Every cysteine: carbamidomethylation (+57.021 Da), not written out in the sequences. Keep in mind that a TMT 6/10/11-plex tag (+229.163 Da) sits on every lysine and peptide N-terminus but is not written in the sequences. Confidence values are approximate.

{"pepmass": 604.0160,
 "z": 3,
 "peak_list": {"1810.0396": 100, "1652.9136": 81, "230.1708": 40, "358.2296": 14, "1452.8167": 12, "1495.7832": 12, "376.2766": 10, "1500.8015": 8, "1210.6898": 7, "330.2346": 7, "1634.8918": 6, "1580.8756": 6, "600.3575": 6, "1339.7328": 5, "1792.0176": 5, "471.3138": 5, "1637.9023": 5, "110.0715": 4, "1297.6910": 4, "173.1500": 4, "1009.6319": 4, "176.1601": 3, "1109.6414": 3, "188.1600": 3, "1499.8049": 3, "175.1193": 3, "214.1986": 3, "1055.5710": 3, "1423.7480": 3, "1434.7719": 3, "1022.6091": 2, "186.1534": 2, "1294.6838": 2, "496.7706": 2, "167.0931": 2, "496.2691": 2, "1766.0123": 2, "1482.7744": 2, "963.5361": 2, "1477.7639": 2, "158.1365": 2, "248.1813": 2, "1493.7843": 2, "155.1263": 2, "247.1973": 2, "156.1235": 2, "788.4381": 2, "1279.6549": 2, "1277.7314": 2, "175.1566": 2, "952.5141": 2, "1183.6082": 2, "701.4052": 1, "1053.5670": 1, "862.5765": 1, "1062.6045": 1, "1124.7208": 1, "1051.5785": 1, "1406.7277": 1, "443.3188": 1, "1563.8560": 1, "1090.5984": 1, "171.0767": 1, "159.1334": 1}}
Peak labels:
230.1708 → intact tag
330.2346 → a1
358.2296 → b1
376.2766 → y1
443.3188 → a2
471.3138 → b2
600.3575 → b3
701.4052 → b4
788.4381 → b5
862.5765 → y3
1022.6091 → y4
1109.6414 → y5
1210.6898 → y6
1339.7328 → y7
1434.7719 → b8
1452.8167 → y8
1810.0396 → parent
Match: QLETSCKEK
Estimated probability: 0.99
Modifications: only the fixed ones | Molecular formula: C69[13C]12H139N16[15N]3O24S | Calculated monoisotopic mass: 1809.0275 Da | Share of listed intensity explained: 51% | Bond coverage: 7 of 8 | From protein: Structural maintenance of chromosomes protein 5 (SMC5, Q8IY18) | Precursor neutral mass: 1809.026 Da | Stretches of unproven order: K7-E8

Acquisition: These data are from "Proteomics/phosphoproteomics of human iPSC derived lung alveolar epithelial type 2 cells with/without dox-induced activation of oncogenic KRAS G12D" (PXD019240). The sample comes from Homo sapiens. Sample conditions: strain: iPSC line with NKX2-1 GFP and SFTPC tdTomato reporters; material: iPSC-derived alveolar epithelial type 2 cells; genotype: doxycycline-inducible KRAS G12D in AAVS1; extract: whole proteome; tmt mix: doxycycline vs vehicle. Protein digestion was performed with trypsin. Note that the instrument was Q Exactive HF-X. Fragments with a clear isotope pattern were recalculated as singly charged ions.